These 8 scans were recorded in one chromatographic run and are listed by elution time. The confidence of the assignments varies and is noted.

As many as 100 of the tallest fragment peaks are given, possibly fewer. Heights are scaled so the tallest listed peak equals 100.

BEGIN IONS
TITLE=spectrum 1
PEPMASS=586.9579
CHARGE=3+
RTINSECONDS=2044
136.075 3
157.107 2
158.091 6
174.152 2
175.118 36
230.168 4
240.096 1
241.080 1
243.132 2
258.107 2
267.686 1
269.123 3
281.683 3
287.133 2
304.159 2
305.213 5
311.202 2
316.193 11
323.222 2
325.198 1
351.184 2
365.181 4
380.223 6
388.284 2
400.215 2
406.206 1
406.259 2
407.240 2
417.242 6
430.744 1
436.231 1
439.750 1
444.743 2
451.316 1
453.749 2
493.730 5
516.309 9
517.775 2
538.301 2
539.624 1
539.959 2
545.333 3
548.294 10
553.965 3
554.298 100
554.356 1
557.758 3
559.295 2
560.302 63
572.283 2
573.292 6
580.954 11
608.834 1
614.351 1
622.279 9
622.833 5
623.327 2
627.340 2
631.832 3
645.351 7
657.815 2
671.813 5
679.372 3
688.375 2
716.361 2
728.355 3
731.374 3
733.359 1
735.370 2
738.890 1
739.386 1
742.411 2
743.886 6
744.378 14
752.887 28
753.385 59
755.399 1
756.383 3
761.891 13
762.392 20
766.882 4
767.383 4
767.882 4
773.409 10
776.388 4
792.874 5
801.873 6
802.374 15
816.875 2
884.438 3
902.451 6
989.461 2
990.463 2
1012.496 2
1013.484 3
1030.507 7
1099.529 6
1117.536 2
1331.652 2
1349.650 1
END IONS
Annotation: 554.298: precursor-H3PO4^3, 175.118: y1, 316.193: b3-H3PO4^2, 580.954: precursor-H2O^3, 773.409: y6, 622.279: b7^2, 516.309: y4, 1030.507: y8, 645.351: y5, 417.242: y3, 1099.529: y9-H3PO4, 902.451: y7, 743.886: b10-H3PO4^2, 380.223: b4-H3PO4^2, 573.292: b7-H3PO4^2, 158.091: y1-NH3, 671.813: b8^2, 792.874: b10^2, 493.730: b5^2, 305.213: whole tag, 365.181: b3^2, 557.758: b6^2, 679.372: b9-H3PO4^2, 756.383: y6-NH3, 281.683: b2^2, 728.355: b9^2, 884.438: y7-H2O, 1013.484: y8-NH3, 545.333: b2-NH3, 258.107: int(QE), 287.133: y2-NH3, 304.159: y2, 444.743: b5-H3PO4^2, 627.340: y5-H2O, 1012.496: y8-H2O, 406.259: b1, 400.215: y3-NH3, 157.107: y1-H2O, 243.132: int(LE), 240.096: int(QE-H2O), 755.399: y6-H2O
Proposed sequence: (tmtpro)-TRS(ph)QEQEVLER
Conf.: 99%
Modifications: a TMTpro tag on the N-terminus and phosphorylation on S3 | Calculated mass: 1757.8634 Da | Protein match: Apoptotic chromatin condensation inducer in the nucleus (ACIN1, Q9UKV3)

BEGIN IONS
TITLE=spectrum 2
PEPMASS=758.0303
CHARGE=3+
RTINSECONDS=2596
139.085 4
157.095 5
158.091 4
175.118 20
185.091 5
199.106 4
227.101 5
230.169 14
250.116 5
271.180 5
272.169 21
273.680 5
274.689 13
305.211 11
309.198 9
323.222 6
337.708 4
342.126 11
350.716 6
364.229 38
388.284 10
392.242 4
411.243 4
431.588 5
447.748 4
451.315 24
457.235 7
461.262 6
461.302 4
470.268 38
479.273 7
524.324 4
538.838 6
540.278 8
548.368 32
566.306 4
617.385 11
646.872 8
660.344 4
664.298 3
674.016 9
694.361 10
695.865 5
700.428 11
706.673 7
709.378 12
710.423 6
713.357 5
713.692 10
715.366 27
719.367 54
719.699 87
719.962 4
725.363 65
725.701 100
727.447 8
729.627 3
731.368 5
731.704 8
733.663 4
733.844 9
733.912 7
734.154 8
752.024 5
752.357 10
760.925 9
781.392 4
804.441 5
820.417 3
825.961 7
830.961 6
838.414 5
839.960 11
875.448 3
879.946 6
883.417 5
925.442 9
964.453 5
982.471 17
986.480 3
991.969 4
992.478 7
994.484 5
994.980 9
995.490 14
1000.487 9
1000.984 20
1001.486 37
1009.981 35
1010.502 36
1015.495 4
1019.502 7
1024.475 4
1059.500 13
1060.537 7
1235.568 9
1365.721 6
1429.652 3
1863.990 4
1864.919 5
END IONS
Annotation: 725.701: precursor-H3PO4^3 M+1, 725.363: precursor-H3PO4^3, 470.268: y8^2, 364.229: y6^2, 1001.486: b18-H3PO4^2 M+2, 272.169: y2, 175.118: y1, 1000.984: b18-H3PO4^2 M+1, 982.471: b8, 305.211: whole tag, 752.357: precursor-NH3^3, 694.361: b4, 925.442: b7, 1000.487: b18-H3PO4^2, 1235.568: b11-H3PO4, 727.447: y6, 479.273: b2, 710.423: y6-NH3, 461.262: b2-H2O, 964.453: b8-H2O, 271.180: y4^2, 838.414: b6, 752.024: precursor-H2O^3, 781.392: b5, 566.306: b3, 524.324: y4-NH3, 158.091: y1-NH3, 392.242: b1, 411.243: y3-NH3
Proposed sequence: (tmtpro)-SSSQSGSGPSS(ph)PDSVLRPR
Conf.: 85%
Runners-up: (tmtpro)-SSSQSGSGPS(ph)SPDSVLRPR (15%)
Modifications: a TMTpro tag on the N-terminus and phosphorylation on S11 | Calculated mass: 2271.0817 Da | Protein match: Leucine-rich repeat and calponin homology domain-containing protein 4 (LRCH4, O75427)

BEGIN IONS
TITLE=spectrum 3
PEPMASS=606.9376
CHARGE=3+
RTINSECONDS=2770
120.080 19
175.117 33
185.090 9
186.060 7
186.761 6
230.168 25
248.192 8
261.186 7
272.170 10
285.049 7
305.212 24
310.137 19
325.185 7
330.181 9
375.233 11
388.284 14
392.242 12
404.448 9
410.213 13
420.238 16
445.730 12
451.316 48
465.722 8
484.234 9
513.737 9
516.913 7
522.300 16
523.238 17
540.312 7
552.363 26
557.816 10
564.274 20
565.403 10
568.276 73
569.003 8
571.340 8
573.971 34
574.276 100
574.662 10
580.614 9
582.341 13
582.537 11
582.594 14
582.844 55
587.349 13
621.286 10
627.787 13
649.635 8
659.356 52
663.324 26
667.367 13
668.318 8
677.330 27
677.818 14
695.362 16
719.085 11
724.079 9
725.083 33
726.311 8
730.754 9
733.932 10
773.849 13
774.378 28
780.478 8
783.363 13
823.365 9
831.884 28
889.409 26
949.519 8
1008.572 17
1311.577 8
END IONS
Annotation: 574.276: precursor-H3PO4^3, 659.356: y5, 175.117: y1, 774.378: y6, 889.409: y7, 305.212: whole tag, 120.080: immonium F, 522.300: y4, 695.362: b4-H3PO4, 773.849: b11-H3PO4^2, 392.242: b1, 375.233: y3, 513.737: y8^2, 330.181: y5^2
Proposed sequence: (tmtpro)-SS(ph)SFHDDHFLSR
Conf.: 55%
Runners-up: (tmtpro)-SSS(ph)FHDDHFLSR (40%)
Protein match: Centrosomal protein of 112 kDa (CEP112, Q8N8E3)

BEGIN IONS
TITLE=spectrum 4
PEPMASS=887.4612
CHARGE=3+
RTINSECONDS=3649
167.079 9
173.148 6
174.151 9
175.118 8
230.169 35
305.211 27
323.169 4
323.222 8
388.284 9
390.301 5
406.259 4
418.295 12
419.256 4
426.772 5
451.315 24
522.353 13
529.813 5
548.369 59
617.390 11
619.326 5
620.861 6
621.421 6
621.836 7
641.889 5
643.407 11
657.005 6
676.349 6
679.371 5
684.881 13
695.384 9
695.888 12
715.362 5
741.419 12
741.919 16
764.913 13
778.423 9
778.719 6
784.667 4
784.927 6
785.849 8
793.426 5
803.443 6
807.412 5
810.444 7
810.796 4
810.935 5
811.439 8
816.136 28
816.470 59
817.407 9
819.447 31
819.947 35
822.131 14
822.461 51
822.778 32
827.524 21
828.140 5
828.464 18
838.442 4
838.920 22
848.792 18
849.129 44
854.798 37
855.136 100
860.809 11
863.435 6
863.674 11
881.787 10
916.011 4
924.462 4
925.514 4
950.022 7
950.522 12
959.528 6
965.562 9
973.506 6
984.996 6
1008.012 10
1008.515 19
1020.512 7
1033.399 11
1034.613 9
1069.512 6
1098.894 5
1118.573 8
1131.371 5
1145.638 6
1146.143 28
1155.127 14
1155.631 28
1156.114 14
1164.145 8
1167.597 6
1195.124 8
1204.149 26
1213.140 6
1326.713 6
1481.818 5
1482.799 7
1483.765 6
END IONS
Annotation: 855.136: precursor-H3PO4^3 M+1, 548.369: y2, 854.798: precursor-H3PO4^3, 819.947: b10-H3PO4^2 M+1, 819.447: b10-H3PO4^2, 305.211: whole tag, 451.315: y1, 827.524: y5-H3PO4, 1008.515: b13-H3PO4^2 M+1, 828.464: y4, 741.919: b8^2 M+1, 684.881: b7^2, 741.419: b8^2, 617.390: y3-H3PO4, 1008.012: b13-H3PO4^2, 881.787: precursor-NH3^3, 811.439: y4-NH3, 810.444: y4-H2O, 784.927: b9^2, 973.506: b12^2, 715.362: y3, 807.412: b5, 1481.818: b8, 419.256: b1, 925.514: y5
Proposed sequence: (tmtpro)-NTSAEK(tmtpro)ELSS(ph)PIS(ph)PK(tmtpro)
Conf.: 90%
Runners-up: (tmtpro)-NTSAEK(tmtpro)ELS(ph)SPIS(ph)PK(tmtpro) (10%)
Modifications: a TMTpro tag on the N-terminus, a TMTpro tag on K6, phosphorylation on S10, phosphorylation on S13 and a TMTpro tag on K15 | Calculated mass: 2659.3693 Da | Protein match: Microtubule-associated protein 1A (MAP1A, P78559)

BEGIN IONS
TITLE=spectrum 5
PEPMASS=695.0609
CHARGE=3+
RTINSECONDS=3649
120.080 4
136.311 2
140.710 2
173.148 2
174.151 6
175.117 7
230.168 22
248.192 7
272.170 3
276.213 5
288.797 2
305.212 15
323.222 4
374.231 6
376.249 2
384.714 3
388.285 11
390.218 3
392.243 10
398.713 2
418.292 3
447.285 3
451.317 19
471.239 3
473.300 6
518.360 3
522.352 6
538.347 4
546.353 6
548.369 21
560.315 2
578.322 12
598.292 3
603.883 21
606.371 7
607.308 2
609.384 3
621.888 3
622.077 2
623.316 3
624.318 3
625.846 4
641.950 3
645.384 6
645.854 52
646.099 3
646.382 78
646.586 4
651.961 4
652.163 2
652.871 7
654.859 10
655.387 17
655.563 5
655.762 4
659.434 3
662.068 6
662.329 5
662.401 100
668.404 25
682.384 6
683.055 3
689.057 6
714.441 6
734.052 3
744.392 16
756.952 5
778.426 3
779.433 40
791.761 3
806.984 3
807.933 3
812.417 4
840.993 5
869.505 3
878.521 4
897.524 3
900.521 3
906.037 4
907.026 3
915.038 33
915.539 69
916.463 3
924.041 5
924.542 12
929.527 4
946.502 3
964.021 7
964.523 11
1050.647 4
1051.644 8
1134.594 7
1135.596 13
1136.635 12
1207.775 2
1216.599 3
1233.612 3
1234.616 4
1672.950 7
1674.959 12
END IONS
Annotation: 662.401: precursor-H3PO4^3, 779.433: y4, 603.883: b6-H3PO4^2, 451.317: y1, 305.212: whole tag, 392.243: b1, 606.371: y5^2, 652.871: b6^2, 473.300: b2-H2O, 522.352: y2, 689.057: precursor-H2O^3, 682.384: y3, 807.933: b9-H2O^2, 390.218: y4^2
Proposed sequence: (tmtpro)-SVS(ph)TLK(tmtpro)PC(cam)AK(tmtpro)
Conf.: 40%
Runners-up: (tmtpro)-S(ph)VSTLK(tmtpro)PC(cam)AK(tmtpro) (40%); (tmtpro)-SVST(ph)LK(tmtpro)PC(cam)AK(tmtpro) (15%)

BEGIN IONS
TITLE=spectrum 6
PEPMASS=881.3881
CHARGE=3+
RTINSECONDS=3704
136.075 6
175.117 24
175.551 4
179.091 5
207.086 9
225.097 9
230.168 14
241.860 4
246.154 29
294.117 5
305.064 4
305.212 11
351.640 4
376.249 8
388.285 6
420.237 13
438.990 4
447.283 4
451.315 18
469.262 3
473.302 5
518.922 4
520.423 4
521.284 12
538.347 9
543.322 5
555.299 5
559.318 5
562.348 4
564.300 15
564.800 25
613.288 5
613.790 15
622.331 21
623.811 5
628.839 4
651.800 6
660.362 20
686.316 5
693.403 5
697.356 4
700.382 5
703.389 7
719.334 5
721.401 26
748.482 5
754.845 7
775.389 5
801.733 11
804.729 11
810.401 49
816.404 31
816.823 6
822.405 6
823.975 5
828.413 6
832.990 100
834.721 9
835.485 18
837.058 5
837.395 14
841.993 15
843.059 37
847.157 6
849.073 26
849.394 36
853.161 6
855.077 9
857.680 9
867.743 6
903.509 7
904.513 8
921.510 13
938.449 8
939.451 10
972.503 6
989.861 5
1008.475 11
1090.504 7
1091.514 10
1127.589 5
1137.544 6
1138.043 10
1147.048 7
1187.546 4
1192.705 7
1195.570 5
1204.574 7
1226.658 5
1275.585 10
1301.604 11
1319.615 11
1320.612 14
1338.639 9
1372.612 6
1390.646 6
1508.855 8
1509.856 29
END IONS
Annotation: 246.154: y2, 721.401: b4, 175.117: y1, 622.331: b3, 660.362: y6, 564.300: b8-H3PO4^2, 1320.612: y12-H3PO4 M+1, 921.510: b6, 420.237: b1, 521.284: b2, 1319.615: y12-H3PO4, 305.212: whole tag, 938.449: y8, 703.389: b4-H2O, 903.509: b6-H2O, 136.075: immonium Y, 613.288: b8^2, 1127.589: b8-H3PO4, 559.318: y5, 693.403: a4, 775.389: y7
Proposed sequence: (tmtpro)-DTTVISHS(ph)PNTS(ph)YDTALEAR
Conf.: 75%
Runners-up: (tmtpro)-DTTVISHS(ph)PNT(ph)SYDTALEAR (20%)

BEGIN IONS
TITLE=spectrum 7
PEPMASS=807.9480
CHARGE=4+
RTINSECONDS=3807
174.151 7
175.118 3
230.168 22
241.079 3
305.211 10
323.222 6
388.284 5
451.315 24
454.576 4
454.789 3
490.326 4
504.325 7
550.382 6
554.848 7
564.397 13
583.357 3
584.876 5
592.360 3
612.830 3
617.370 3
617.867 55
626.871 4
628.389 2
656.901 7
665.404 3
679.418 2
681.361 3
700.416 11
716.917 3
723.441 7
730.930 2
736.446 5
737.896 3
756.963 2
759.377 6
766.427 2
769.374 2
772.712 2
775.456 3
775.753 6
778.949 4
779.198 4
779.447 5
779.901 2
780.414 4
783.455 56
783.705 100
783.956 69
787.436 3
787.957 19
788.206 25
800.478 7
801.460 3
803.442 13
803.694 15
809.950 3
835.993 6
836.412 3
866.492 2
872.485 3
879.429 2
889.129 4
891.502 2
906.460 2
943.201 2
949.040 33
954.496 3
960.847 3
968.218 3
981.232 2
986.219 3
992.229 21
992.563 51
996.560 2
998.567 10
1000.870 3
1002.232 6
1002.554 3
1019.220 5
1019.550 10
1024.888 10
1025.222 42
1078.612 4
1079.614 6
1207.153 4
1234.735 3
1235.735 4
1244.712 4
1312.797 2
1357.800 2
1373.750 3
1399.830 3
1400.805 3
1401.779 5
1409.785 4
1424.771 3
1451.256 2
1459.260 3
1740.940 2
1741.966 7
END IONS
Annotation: 783.705: precursor-H3PO4^4 M+1, 783.956: precursor-H3PO4^4 M+2, 783.455: precursor-H3PO4^4, 617.867: b8-H3PO4^2, 949.040: y13^2, 451.315: y1, 803.694: precursor-NH3^4, 564.397: y2, 803.442: precursor-H2O^4, 700.416: y8^2, 305.211: whole tag, 504.325: b5^2, 800.478: y10^2, 554.848: b6^2, 656.901: y7^2, 835.993: y11^2, 736.446: y4, 584.876: y5^2, 889.129: b19^3, 1235.735: b8-H3PO4 M+1, 583.357: b7^2, 1234.735: b8-H3PO4, 809.950: b12-H3PO4^2, 454.789: b4^2, 1399.830: y8, 756.963: y9^2, 866.492: b13-H3PO4^2, 779.901: b10^2, 1312.797: y7, 891.502: y12-H2O^2, 679.418: y3, 628.389: y6^2, 766.427: b11-H3PO4^2
Proposed sequence: (tmtpro)-GK(tmtpro)GGVTGS(ph)PEASISGSK(tmtpro)GDLK(tmtpro)
Conf.: 99%
Modifications: a TMTpro tag on the N-terminus, a TMTpro tag on K2, phosphorylation on S8, a TMTpro tag on K17 and a TMTpro tag on K21 | Calculated mass: 3227.7909 Da | Protein match: Neuroblast differentiation-associated protein AHNAK (AHNAK, Q09666)

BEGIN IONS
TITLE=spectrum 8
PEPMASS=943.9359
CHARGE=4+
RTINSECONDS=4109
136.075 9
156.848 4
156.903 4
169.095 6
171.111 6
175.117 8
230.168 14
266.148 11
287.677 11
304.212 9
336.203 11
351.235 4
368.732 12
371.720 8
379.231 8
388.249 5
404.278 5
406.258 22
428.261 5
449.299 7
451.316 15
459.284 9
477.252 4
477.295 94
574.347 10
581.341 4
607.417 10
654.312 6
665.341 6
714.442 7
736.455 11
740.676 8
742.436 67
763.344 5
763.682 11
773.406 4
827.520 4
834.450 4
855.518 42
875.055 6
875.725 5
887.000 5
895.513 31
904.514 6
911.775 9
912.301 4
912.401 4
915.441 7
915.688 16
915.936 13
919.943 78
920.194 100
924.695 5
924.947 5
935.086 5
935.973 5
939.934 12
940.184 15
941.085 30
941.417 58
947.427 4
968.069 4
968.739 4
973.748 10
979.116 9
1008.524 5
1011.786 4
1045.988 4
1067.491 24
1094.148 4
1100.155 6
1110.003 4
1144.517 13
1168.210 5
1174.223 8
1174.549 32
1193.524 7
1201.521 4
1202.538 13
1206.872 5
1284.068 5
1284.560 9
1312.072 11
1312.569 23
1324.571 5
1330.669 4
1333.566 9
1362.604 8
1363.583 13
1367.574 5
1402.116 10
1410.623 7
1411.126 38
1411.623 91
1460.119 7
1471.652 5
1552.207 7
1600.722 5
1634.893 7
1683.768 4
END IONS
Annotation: 477.295: b2, 742.436: b5, 855.518: b6, 406.258: b1, 915.936: y12^2, 368.732: y3^2, 266.148: int(APP), 736.455: y3, 574.347: b3, 607.417: y2, 304.212: y2^2, 459.284: b2-H2O, 136.075: immonium Y, 379.231: int(PPAL), 175.117: y1, 1410.623: y21-H3PO4^2, 449.299: a2, 714.442: a5, 665.341: y8^2, 1201.521: y17-H3PO4^2, 827.520: a6, 834.450: y4-NH3
Proposed sequence: (tmtpro)-TAPPALPTGYDS(ph)EEEEESRPMSYDEK(tmtpro)R
Conf.: 55%
Runners-up: (tmtpro)-TAPPALPT(ph)GYDSEEEEESRPMSYDEK(tmtpro)R (20%); (tmtpro)-TAPPALPTGYDSEEEEES(ph)RPMSYDEK(tmtpro)R (5%)
Protein match: Bromodomain-containing protein 2 (BRD2, P25440)

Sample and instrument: The study's record names Homo sapiens and Bos taurus. The study develops a post-labelling treatment to reverse over-labelling of serine, threonine and tyrosine residues by NHS-ester isobaric (TMT) reagents, aiming to improve identification and quantitation. A BSA/casein digest was treated with methanol, ammonium hydroxide, hydroxylamine or methylamine, and TMTpro-labelled Expi293 human cell peptides were quenched with Tris, hydroxylamine or methylamine, then pooled and phospho-enriched to test compatibility with phosphopeptides. The peptides come from proteins digested with trypsin. Acquisition: HCD on Orbitrap Ascend.